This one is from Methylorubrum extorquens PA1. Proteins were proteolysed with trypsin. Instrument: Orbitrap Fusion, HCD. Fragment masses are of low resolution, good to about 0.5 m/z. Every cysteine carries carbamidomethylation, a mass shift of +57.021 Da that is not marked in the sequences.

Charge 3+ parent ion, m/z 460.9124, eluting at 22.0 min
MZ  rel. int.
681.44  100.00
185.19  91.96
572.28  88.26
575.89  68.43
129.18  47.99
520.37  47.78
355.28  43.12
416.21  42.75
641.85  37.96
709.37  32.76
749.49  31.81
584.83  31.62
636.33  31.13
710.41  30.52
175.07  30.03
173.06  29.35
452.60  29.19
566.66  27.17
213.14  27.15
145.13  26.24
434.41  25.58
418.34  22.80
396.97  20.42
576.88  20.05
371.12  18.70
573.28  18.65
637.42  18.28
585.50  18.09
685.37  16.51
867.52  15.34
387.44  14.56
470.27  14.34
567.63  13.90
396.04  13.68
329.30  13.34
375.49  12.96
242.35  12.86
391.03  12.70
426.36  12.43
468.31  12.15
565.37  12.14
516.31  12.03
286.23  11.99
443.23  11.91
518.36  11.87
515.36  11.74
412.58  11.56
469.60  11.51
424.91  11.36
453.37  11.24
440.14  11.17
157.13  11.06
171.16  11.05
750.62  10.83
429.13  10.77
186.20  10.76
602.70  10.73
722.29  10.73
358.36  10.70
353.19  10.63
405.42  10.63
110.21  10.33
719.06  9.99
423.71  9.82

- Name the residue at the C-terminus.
  The residue is arginine (R).

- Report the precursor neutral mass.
  The neutral mass is 1379.715 Da, from (m/z − 1.00728) × 3.

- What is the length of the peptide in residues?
  Length: 14 residues.

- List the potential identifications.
  * VLETASAHGVSPGR	very high

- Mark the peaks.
  185.19 [a2]; 572.28 [y6]; 520.37 [y11++]; 355.28 [y7++]; 416.21 [y4]; 709.37 [y7]; 584.83 [y12++]; 175.07 [y1]; 213.14 [b2]; 434.41 [y9++]; 573.28 [y6 iso1]; 867.52 [y9]; 329.30 [y3]; 391.03 [y8++]; 443.23 [b4]; 515.36 [y5]; 157.13 [y1-H2O]; 405.42 [b8++]

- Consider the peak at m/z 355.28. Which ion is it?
  Peak m/z 355.28 -> y7++: the last 7 residues (HGVSPGR), charge 2+.

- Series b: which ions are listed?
  b2, b4 and b8.

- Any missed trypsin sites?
  No.

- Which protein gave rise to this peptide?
  Cell division protein FtsA (ftsA, A0A1S1P3B6), residues 134 to 147.